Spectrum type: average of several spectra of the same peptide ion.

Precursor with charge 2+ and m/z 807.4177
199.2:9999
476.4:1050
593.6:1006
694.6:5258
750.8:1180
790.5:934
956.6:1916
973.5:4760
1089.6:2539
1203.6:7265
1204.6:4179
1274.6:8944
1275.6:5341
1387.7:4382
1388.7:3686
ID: LLLADDQLQEYHR
Reliability: 0.90
PTMs: none
Molecular formula: C71H112N20O23
Matched intensity: 93%
Bonds covered: 5 of 12
Order taken from the database: Q7-R13
Peak labels:
199.2 → a2
593.6 → y9-H2O^2+
694.6 → y11^2+
750.8 → y12^2+
956.6 → y7-NH3
973.5 → y7
1203.6 → y9
1204.6 → y9 iso1
1274.6 → y10
1275.6 → y10 iso1
1387.7 → y11
1388.7 → y11 iso1

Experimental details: Sample organism: Zea mays. Fragmented using HCD. The fragment scans are low resolution (about ±0.5 m/z).